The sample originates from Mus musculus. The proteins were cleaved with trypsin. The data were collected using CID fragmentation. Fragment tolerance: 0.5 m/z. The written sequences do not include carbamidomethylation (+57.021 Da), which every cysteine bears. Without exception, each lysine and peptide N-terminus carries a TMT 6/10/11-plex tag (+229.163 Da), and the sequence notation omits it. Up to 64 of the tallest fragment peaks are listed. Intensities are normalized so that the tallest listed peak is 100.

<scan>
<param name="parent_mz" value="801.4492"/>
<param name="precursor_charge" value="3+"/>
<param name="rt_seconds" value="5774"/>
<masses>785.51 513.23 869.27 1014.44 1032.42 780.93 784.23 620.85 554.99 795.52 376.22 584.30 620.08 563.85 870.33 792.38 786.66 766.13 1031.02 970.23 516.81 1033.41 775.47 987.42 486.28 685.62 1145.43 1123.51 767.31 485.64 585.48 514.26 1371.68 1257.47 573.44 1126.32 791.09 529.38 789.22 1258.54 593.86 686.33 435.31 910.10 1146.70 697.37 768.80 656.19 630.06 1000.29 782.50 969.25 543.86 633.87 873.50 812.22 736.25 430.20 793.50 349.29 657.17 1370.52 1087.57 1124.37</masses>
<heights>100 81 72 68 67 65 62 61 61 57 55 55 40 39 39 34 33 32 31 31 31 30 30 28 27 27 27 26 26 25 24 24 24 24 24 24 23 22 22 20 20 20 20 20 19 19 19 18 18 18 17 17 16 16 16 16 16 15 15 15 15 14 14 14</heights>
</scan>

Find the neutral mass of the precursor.
2401.326 Da; that is (m/z − 1.00728) times 3.

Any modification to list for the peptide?
No, nothing to report.

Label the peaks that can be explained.
376.22	y1 +K
513.23	y2 +H
584.30	y3 +A
697.37	y4 +L
349.29	y4++
812.22	y5 +D
869.27	y6 +G
435.31	y6++
1032.42	y7 +Y
516.81	y7++
1145.43	y8 +L
573.44	y8++
630.06	y9++ +L
987.42	y15++
1031.02	y16++ +S
430.20	b2 +IS
656.19	b4 +PE
784.23	b5 +Q
970.23	b6 +W
1257.47	b9 +SSL
1370.52	b10 +L
685.62	b10++
910.10	b14++
563.85	b8-H2O++
1014.44	b16++ or y7-H2O
795.52	precursor-H2O+++
514.26	y2 isotope
585.48	y3 isotope
870.33	y6 isotope
1033.41	y7 isotope

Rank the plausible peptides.
ISPEQWSSLLYGDLAHK (confidence 0.90)

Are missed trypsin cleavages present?
Count: 0.